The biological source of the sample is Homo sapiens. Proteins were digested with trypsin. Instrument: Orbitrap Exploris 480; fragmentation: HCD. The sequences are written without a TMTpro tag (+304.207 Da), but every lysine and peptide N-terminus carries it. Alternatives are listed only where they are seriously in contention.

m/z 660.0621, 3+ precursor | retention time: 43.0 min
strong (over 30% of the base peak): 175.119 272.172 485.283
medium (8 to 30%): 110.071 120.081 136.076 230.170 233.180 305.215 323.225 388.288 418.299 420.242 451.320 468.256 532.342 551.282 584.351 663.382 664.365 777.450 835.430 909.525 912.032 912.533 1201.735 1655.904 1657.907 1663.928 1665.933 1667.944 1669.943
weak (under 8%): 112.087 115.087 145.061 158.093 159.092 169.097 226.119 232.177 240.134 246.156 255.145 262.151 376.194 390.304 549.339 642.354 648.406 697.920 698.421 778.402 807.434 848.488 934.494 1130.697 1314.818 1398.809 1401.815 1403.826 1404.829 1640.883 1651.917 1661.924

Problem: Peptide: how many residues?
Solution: Its length is 13 residues.

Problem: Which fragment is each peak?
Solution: 175.119 -> y1 +R, 246.156 -> y2 +A, 485.283 -> y5 +PAA, 584.351 -> y6 +V, 1130.697 -> y8 +NK, 1201.735 -> y9 +A, 1314.818 -> y10 +L, 420.242 -> b1 +D, 551.282 -> b2 +M, 664.365 -> b3 +L, 777.450 -> b4 +L, 848.488 -> b5 +A, 697.920 -> b7^2+ +NK, 158.093 -> y1-NH3, 468.256 -> y5-NH3, 240.134 -> int PAA, 112.087 -> immonium R-NH3, 305.215 -> whole tag, 698.421 -> b7^2+ iso1

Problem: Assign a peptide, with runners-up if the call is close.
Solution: DMLLANKVPAAAR (99%)

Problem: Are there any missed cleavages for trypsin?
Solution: The number of missed sites is 1: after K7.